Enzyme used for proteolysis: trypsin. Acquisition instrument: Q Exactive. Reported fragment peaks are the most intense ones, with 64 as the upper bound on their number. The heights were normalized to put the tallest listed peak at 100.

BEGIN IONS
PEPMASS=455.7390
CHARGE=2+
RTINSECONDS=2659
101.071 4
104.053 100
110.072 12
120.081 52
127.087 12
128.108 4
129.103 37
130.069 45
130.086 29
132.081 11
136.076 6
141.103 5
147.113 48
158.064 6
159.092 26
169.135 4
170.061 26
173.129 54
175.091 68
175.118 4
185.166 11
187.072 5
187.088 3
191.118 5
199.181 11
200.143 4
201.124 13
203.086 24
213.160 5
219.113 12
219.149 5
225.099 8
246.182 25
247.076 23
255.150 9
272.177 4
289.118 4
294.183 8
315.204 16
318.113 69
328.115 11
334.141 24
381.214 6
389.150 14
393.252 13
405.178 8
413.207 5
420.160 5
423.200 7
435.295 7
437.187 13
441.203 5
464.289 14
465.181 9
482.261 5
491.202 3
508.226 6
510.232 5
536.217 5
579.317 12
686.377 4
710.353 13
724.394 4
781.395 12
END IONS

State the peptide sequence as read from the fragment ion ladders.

The 2+ precursor at m/z 455.7390 corresponds to a neutral mass of 909.463 Da.

With water plus a proton (19.018) as the starting point, the y ladder from the C-terminus reads:
y1 147.113: +128.095 = K
y2 294.183: +147.070 = F
y3 381.214: +87.031 = S
y4 482.261: +101.047 = T
y6 724.394: +242.133 = tentatively E + L/I, or K + N, order unknown
From the final y ion to the whole peptide (MH+): 186.08 = W

Result: W<242.133>TSFK, incomplete where a mass is shown.

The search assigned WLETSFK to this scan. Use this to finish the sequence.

- LE: calculated 242.127, observed 242.133
Calculated mass 909.460 Da; observed 909.463 Da.

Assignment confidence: firm, 99%
Explained peaks:
120.081 → F immonium
129.103 → y1-H2O
130.086 → y1-NH3
147.113 → y1
159.092 → W immonium
272.177 → a2
294.183 → y2
381.214 → y3
482.261 → y4
724.394 → y6
Likely interfering peptide: MAMDAFVK, 2+, precursor 456.72. Ions: b2 203.086, y2 246.182, y3 393.252, y4 464.289, y5 579.317, y6 710.353, y7 781.395